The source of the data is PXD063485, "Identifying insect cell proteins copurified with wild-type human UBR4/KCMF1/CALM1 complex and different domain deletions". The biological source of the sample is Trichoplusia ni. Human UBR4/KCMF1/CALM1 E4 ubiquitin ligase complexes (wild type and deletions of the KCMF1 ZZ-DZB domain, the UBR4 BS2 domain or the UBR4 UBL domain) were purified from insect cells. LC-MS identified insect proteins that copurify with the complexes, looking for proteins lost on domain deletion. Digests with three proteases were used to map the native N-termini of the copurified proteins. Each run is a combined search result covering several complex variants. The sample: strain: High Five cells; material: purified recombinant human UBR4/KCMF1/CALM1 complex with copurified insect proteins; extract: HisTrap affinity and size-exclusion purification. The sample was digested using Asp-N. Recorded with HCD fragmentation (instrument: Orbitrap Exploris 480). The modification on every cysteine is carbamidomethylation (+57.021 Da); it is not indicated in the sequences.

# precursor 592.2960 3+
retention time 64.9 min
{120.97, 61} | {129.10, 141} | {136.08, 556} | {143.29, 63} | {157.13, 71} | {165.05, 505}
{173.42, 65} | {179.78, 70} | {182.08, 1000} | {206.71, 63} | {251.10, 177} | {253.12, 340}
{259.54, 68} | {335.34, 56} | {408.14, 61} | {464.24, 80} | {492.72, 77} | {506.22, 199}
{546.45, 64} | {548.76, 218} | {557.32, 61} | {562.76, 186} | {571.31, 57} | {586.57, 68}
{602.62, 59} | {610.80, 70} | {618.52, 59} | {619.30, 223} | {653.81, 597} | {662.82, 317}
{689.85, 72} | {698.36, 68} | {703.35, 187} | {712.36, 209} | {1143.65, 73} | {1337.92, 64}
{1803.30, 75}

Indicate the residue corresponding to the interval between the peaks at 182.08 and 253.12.
Difference 71.04, in line with alanine (A) (residue mass 71.04).

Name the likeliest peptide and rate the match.
DYEKSHNHILSVVAY - 99%

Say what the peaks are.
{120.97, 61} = n/a | {129.10, 141} = n/a | {136.08, 556} = imm(Y) | {143.29, 63} = n/a | {157.13, 71} = n/a | {165.05, 505} = n/a
{173.42, 65} = n/a | {179.78, 70} = n/a | {182.08, 1000} = y1 | {206.71, 63} = n/a | {251.10, 177} = a2 | {253.12, 340} = y2
{259.54, 68} = n/a | {335.34, 56} = n/a | {408.14, 61} = b3 | {464.24, 80} = n/a | {492.72, 77} = n/a | {506.22, 199} = b8++
{546.45, 64} = n/a | {548.76, 218} = n/a | {557.32, 61} = n/a | {562.76, 186} = b9++ | {571.31, 57} = n/a | {586.57, 68} = n/a
{602.62, 59} = n/a | {610.80, 70} = b10-NH3++ | {618.52, 59} = n/a | {619.30, 223} = b10++ | {653.81, 597} = b11-H2O++ | {662.82, 317} = b11++
{689.85, 72} = n/a | {698.36, 68} = n/a | {703.35, 187} = b12-H2O++ | {712.36, 209} = b12++ | {1143.65, 73} = n/a | {1337.92, 64} = n/a
{1803.30, 75} = n/a

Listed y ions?
y1 and y2.